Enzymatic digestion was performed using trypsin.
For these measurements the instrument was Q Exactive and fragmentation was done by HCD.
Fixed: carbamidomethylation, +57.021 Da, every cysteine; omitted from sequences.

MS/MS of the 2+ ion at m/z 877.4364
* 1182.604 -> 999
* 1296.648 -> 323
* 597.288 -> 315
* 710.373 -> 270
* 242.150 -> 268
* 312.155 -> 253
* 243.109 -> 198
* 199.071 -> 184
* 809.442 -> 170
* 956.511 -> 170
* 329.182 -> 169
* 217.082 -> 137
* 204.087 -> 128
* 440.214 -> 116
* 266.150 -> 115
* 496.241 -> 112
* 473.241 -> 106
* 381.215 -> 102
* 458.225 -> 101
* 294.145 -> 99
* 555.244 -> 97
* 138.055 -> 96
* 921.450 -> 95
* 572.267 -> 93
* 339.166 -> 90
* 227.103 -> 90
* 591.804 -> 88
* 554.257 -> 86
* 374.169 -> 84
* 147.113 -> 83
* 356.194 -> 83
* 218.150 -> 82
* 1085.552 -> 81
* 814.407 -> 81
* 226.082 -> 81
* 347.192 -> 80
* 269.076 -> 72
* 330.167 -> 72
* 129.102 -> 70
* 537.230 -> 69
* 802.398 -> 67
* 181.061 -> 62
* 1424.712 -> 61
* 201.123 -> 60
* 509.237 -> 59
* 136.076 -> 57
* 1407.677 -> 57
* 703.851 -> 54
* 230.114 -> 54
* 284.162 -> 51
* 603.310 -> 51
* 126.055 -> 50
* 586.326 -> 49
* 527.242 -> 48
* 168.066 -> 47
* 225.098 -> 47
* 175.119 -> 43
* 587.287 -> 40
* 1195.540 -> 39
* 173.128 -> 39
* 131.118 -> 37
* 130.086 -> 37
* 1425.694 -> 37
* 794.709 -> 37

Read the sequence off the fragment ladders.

Precursor (2+) at m/z 877.4364: neutral mass 1752.858 Da.

y ladder, starting at 19.018 for water plus a proton, read from the C-terminus:
y1 147.113: +128.095 = K
y2 218.150: +71.037 = A
y3 381.215: +163.065 = Y
y4 496.241: +115.026 = D
y5 597.288: +101.047 = T
y6 710.373: +113.085 = L/I
y7 809.442: +99.069 = V
y8 956.511: +147.069 = F
y9 1085.552: +129.041 = E
y10 1182.604: +97.052 = P
y11 1296.648: +114.044 = N
y12 1424.712: +128.064 = Q
From the final y ion to the full peptide (MH+): 329.15 = residues left unassigned

For the b series, read from the N-terminus and start from a proton (1.007):
b2 217.082: +216.075 = tentatively D + T, or E + S, order unknown
b3 330.167: +113.085 = L/I
b4 458.225: +128.058 = Q
b5 572.267: +114.042 = N

Reading, N- to C-terminus: [216.075]LQNPEFVLTDYAK (unresolved stretches are given as masses). Mass does not tell L from I, so L stands for either.

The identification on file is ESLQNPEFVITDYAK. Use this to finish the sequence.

ES accounts for the 216.075 gap (calc. 216.075).
Calculated mass 1752.857 Da; observed 1752.858 Da.

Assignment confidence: 99%
Labelled peaks: y1-H2O+ (129.102) | y1-NH3+ (130.086) | imm Y (136.076) | y1+ (147.113) | b2-H2O+ (199.071) | y2-NH3+ (201.123) | b2+ (217.082) | y2+ (218.150) | internal PE (227.103) | internal LQ (242.150) | internal QN (243.109) | b3-H2O+ (312.155) | internal SLQ (329.182) | b3+ (330.167) | internal LQN (356.194) | internal PEF (374.169) | y3+ (381.215) | b4-H2O+ (440.214) | b4+ (458.225) | internal PEFV (473.241) | y4+ (496.241) | b5-H2O+ (554.257) | b5-NH3+ (555.244) | b5+ (572.267) | internal PEFVI (586.326) | y10++ (591.804) | y5+ (597.288) | y12-H2O++ (703.851) | y6+ (710.373) | y7+ (809.442) | y8+ (956.511) | y9+ (1085.552) | y10+ (1182.604) | y11+ (1296.648) | y12-NH3+ (1407.677) | y12+ (1424.712)